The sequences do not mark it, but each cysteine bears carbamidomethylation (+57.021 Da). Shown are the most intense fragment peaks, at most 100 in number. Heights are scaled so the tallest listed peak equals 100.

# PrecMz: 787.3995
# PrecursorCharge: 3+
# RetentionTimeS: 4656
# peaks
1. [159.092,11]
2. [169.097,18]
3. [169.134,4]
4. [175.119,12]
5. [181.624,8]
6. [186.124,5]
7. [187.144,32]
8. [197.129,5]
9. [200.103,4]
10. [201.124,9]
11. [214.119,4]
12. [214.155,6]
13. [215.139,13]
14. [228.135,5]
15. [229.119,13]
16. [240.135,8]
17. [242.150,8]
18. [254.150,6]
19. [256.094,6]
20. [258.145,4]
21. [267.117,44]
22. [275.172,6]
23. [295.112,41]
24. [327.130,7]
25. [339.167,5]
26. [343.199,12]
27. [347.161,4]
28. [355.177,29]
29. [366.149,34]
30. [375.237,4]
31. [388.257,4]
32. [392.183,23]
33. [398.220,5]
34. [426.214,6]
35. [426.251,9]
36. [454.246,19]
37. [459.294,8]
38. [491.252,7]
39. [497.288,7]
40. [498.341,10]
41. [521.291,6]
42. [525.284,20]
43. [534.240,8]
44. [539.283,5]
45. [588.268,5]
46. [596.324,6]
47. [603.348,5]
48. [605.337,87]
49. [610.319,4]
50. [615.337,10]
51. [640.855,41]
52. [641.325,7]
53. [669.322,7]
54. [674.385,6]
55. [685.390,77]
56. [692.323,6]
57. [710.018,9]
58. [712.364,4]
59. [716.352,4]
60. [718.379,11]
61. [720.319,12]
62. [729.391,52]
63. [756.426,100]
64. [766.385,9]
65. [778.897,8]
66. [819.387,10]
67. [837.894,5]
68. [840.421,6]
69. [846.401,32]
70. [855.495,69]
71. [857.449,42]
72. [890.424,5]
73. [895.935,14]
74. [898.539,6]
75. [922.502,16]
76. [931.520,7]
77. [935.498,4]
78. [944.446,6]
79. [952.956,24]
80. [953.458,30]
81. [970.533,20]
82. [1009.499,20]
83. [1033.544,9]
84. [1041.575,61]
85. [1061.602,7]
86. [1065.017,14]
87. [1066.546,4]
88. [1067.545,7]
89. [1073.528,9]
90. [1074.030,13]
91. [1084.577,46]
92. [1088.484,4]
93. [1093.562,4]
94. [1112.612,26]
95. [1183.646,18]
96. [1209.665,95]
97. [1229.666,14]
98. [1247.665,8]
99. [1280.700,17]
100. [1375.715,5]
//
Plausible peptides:
- TIQLNVCNDEEIEKAVETVR 90%
Modifications: only the fixed ones
Formula: C98H166N28O37S
Monoisotopic mass: 2359.1689 Da
Intensity explained: 16%
Bond coverage: 11 of 19
Species: Cricetulus griseus
Precursor neutral mass: 2359.177 Da
Order taken from the database: T1-I2, N8-I12, E13-K14, V16-E17, T18-V19
Annotation: 175.119 is y1; 375.237 is y3; 603.348 is y5; 674.385 is y6; 931.520 is y8; 766.385 is y13(2+); 846.401 is y14(2+); 895.935 is y15(2+); 952.956 is y16(2+); 1009.499 is y17(2+); 1073.528 is y18(2+); 215.139 is b2; 343.199 is b3; 837.894 is y14-17(2+); 944.446 is y16-17(2+); 1065.017 is y18-17(2+); 197.129 is b2-18; 187.144 is a2; 953.458 is y16(2+)+i; 1074.030 is y18(2+)+i

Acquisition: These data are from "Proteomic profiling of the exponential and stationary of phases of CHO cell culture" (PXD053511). The sample originates from Cricetulus griseus. Recorded for this sample: strain: CHO-K1GS (non-antibody producing); material: cell pellet; medium: CD FortiCHO with 4 mM L-glutamine; treatment: cycloheximide before harvest; dose: 100 µg/ml for 5 min; time: 96 h (exponential phase). The peptides result from digestion with trypsin. Mass spectrometer: Orbitrap Eclipse. Fragmentation method: HCD.